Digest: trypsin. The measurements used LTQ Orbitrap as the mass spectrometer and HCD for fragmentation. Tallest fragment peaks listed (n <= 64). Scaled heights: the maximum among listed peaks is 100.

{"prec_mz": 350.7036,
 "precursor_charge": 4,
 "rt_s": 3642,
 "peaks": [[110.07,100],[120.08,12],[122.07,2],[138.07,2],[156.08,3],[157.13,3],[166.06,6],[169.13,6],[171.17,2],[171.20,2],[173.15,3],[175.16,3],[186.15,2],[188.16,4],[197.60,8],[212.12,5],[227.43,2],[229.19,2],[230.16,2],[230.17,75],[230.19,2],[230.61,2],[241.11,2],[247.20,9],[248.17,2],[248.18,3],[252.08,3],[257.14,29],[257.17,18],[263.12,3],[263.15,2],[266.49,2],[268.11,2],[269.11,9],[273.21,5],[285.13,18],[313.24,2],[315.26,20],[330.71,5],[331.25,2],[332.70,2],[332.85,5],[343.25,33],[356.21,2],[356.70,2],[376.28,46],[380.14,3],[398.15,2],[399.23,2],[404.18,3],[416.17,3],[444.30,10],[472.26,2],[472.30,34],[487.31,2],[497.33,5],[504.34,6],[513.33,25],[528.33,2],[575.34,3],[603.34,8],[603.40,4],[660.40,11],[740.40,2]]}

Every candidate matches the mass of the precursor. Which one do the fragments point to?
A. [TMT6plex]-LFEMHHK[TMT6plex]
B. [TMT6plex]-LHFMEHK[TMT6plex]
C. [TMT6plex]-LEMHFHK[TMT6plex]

Chosen: C ([TMT6plex]-LEMHFHK[TMT6plex]).

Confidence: near certain, 99%
Peak assignments: y1+ = 376.28; y2+ = 513.33; y2++ = 257.17; y3+ = 660.40; y3++ = 330.71; y4++ = 399.23; y4+++ = 266.49; b1+ = 343.25; b2+ = 472.30; b3+ = 603.34; b4+ = 740.40; a1+ = 315.26; a2+ = 444.30; a3+ = 575.34; internal MH-CO = 241.11; internal HF-CO = 257.14; internal MH = 269.11; internal HF = 285.13; internal EMH-H2O = 380.14; internal EMH = 398.15; internal MHF = 416.17; immonium H = 110.07; immonium F = 120.08; whole tag = 230.17